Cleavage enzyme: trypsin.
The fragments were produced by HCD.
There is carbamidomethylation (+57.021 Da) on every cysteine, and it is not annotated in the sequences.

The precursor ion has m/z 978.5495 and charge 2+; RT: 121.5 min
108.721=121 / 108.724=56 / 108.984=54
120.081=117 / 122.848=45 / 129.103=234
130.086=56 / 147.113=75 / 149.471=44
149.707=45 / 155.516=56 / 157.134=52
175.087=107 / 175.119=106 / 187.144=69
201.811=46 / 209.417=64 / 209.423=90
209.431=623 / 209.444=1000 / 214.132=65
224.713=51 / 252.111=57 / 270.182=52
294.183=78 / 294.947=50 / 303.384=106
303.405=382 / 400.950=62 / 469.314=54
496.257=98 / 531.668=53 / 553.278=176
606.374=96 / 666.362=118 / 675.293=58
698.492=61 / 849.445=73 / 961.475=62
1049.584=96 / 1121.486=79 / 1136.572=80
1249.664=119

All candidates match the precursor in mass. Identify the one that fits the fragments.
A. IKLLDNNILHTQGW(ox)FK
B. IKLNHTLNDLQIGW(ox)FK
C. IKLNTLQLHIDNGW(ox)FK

Which one? B, IKLNHTLNDLQIGW(ox)FK.

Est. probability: 90%
Fragment matches: [(147.11, "y1+"), (294.18, "y2+"), (496.26, "y3+"), (553.28, "y4+"), (666.36, "y5+"), (1136.57, "y9+"), (1249.66, "y10+"), (469.31, "b4+"), (606.37, "b5+"), (1049.58, "b9+"), (129.10, "y1-H2O+"), (130.09, "y1-NH3+"), (849.45, "y14-NH3++"), (120.08, "Imm-F")]